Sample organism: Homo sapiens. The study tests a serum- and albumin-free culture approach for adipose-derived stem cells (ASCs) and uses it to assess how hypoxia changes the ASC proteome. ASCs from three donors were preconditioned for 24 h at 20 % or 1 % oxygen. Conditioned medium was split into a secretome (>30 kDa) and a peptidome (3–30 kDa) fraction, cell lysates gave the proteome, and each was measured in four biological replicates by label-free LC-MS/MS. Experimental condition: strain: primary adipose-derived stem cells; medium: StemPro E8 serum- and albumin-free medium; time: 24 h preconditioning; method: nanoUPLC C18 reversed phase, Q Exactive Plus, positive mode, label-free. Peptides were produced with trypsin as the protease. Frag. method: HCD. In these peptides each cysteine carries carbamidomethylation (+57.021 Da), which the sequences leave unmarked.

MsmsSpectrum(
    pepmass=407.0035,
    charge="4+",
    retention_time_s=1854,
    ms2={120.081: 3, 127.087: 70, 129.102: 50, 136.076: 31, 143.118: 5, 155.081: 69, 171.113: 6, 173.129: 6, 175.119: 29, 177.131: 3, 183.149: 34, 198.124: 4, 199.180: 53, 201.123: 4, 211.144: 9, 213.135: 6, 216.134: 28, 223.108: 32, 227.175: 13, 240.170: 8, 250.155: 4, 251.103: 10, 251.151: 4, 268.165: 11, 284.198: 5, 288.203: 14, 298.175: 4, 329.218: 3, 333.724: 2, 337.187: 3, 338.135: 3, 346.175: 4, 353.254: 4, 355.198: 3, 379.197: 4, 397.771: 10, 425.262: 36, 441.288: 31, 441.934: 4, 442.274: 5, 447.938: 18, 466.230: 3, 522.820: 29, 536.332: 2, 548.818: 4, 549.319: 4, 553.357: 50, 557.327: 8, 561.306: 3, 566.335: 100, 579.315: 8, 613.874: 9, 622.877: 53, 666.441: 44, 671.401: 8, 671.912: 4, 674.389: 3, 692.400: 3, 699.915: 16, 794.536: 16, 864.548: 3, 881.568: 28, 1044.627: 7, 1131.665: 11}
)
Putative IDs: {"ILGPLSYSKIKHLR": "secure"}
Chemical formula: C76H129N21O18
Theoretical neutral mass: 1623.9824 Da
Mass error: +1.5 ppm
Bond coverage: 12 of 13
Protein's organism: Homo sapiens
Stretches of unproven order: none
Peak identities:
y1: 175.119
y2: 288.203
y3: 425.262
y3(2+): 213.135
y4: 553.357
y5: 666.441
y5(2+): 333.724
y6: 794.536
y6(2+): 397.771
y7: 881.568
y7(2+): 441.288
y8: 1044.627
y8(2+): 522.820
y9: 1131.665
y9(2+): 566.335
y10(2+): 622.877
y11(2+): 671.401
y11(3+): 447.938
y12(2+): 699.915
b2: 227.175
b3: 284.198
y4-NH3: 536.332
y7-NH3: 864.548
y9-H2O(2+): 557.327
y10-H2O(2+): 613.874
a2: 199.180
internal GP-CO: 127.087
internal LG-CO: 143.118
internal GP: 155.081
internal LG: 171.113
internal LS-CO: 173.129
internal PL-CO: 183.149
internal SK-H2O: 198.124
internal LS: 201.123
internal PL: 211.144
internal SK: 216.134
internal SY-CO: 223.108
internal SY: 251.103
internal HL: 251.151
internal LGP: 268.165
internal PLS: 298.175
internal SKI: 329.218
internal SYS: 338.135
internal GPLS: 355.198
internal YSK: 379.197
internal SYSK: 466.230
Y immonium: 136.076